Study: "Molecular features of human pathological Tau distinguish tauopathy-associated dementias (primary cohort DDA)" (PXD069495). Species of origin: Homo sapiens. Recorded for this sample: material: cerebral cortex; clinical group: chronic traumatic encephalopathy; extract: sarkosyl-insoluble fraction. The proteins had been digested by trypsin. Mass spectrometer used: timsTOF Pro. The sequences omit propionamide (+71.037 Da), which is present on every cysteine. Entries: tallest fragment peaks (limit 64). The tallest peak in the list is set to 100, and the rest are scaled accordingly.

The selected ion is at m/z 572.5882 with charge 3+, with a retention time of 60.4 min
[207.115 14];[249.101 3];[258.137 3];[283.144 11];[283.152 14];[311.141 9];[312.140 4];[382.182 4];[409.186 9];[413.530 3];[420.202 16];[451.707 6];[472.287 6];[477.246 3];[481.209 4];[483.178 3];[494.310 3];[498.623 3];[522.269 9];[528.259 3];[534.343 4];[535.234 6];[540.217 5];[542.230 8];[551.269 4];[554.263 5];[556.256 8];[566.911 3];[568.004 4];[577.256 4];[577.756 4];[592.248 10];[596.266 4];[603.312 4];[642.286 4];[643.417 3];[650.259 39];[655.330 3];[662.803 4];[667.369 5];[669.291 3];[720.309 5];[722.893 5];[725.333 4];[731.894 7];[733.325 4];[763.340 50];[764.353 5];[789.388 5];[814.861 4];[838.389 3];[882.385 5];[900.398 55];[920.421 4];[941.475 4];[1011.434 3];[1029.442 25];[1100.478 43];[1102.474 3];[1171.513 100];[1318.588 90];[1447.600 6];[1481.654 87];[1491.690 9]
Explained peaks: y3 = 420.202; y4 = 535.234; y5 = 650.259; y6 = 763.340; y7 = 900.398; y8 = 1029.442; y9 = 1100.478; y10 = 1171.513; y11 = 1318.588; y12 = 1481.654; y13^2 = 814.861; y7-H2O = 882.385; y8-H2O = 1011.434; y9-NH3^2 = 542.230; y10-H2O^2 = 577.256; a2 = 207.115; precursor-NH3^3 = 566.911; internal FY-CO = 283.144; internal FY = 311.141; y10-H2O^2 13C = 577.756
Top hit: SFYFAAEHLDDMNR
Estimated confidence: confident, 99%
Not ruled out: none close
Mods: none | Formula: C76H106N20O24S | Matched intensity: 72% | Cleavages seen: 11 of 13 | Protein match: Connector enhancer of kinase suppressor of ras 2 (CNKSR2, Q8WXI2) | Residues: 646-659 | Protein's organism: Homo sapiens | Order not shown by the fragments: M12-R14